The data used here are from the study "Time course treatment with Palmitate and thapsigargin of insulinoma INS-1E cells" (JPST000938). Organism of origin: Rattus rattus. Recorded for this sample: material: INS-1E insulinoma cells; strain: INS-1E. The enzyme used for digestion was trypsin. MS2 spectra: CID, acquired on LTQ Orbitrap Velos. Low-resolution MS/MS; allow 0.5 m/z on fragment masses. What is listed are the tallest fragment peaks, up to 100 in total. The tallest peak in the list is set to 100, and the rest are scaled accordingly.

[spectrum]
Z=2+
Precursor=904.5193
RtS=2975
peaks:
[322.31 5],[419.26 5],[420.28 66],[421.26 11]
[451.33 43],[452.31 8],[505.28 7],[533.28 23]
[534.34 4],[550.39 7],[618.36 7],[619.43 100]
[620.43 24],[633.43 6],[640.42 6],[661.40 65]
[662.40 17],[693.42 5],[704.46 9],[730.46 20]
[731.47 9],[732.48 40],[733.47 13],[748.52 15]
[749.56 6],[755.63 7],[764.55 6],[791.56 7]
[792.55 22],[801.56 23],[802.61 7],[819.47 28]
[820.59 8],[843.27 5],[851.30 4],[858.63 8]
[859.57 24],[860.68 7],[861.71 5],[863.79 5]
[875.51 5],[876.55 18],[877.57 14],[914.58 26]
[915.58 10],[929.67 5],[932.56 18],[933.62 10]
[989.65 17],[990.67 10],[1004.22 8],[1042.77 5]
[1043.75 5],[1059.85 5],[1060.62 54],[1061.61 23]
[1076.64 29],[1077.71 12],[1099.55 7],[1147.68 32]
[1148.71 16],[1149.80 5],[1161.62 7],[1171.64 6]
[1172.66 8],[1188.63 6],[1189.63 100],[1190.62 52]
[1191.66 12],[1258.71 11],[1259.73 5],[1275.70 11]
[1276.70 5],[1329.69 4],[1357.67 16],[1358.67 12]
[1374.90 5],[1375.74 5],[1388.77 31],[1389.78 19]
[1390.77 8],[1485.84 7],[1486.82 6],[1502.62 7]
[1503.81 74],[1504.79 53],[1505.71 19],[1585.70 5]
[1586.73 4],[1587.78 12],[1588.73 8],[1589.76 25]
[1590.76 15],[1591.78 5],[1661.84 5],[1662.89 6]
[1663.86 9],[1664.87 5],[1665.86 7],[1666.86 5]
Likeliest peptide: (itraq8)-DLQASLQEPAK(itraq8), probability 0.99
Modifications: an iTRAQ 8-plex tag on the N-terminus and an iTRAQ 8-plex tag on K11
Molecular formula: C65[13C]14H134N20[15N]2O25
Theoretical neutral mass: 1807.0301 Da
Precursor mass error: -3.3 ppm
Explained intensity: 68%
Bonds covered: 9 of 10
Protein: Islet cell autoantigen 1 (Ica1, Q63054)
Position in protein: 434-444
Precursor neutral mass: 1807.024 Da
Order not shown by the fragments: P9-A10
Interpreted peaks: 1189.63: b8+, 619.43: y3+, 420.28: b1+, 661.40: b3+, 1060.62: b7+, 1190.62: b8+ isotope, 451.33: y1+, 732.48: b4+, 1147.68: y8+, 1388.77: y10+, 1076.64: y7+, 819.47: b5+, 914.58: b6-H2O+, 620.43: y3+ isotope, 859.57: y5-NH3+, 1061.61: b7+ isotope, 533.28: b2+, 730.46: y4-H2O+, 1389.78: y10+ isotope, 932.56: b6+, 876.55: y5+, 989.65: y6+, 662.40: b3+ isotope, 1148.71: y8+ isotope, 1357.67: b10+, 748.52: y4+, 733.47: b4+ isotope, 1077.71: y7+ isotope, 1358.67: b10+ isotope, 1258.71: y9-NH3+ or a9+, 1275.70: y9+, 421.26: b1+ isotope, 990.67: y6+ isotope, 933.62: b6+ isotope, 915.58: b6-H2O+ isotope, 704.46: a4+, 820.59: b5+ isotope, 858.63: y5-H2O+, 1172.66: b8-NH3+, 452.31: y1+ isotope, 791.56: a5+, 1161.62: a8+, 860.68: y5-NH3+ isotope, 1171.64: b8-H2O+, 749.56: y4+ isotope, 633.43: a3+, 1276.70: y9+ isotope, 534.34: b2+ isotope